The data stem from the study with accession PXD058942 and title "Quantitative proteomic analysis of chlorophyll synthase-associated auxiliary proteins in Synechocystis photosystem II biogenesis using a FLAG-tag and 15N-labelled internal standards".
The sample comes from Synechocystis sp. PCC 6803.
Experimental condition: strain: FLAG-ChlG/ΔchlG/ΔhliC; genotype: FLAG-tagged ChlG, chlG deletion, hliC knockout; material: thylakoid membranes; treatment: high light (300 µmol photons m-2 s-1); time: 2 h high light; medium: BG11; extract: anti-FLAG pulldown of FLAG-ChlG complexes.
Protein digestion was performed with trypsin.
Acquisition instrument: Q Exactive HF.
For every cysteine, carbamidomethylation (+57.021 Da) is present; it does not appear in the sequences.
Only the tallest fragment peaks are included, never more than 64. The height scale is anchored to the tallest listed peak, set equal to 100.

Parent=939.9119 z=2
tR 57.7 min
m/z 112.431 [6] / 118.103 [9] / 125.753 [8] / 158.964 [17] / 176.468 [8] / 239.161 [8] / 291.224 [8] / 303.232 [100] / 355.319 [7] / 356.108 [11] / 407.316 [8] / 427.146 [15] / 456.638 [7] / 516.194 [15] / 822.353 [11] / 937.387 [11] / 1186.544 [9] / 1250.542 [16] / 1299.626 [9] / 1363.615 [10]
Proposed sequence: EEDAAIEALDGAEWM[Oxidation]GR
Est. probability: 90%
Not ruled out: n/a
Molecular formula: C78H119N21O31S | Theoretical neutral mass: 1877.8102 Da | Mass error: -0.5 ppm | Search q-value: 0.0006 | From protein: RNA-binding protein (ssr1480, P73557) | Position in protein: 54-70 | Order not fixed by the main ion series: E1-A5, E7-L9, G11-R17
Peak annotations: 1250.54 y11, 516.19 b5, 427.15 b4-H2O, 937.39 y8, 356.11 b3-H2O, 822.35 y7, 1363.62 y12, 1299.63 y12-CH4SO, 1186.54 y11-CH4SO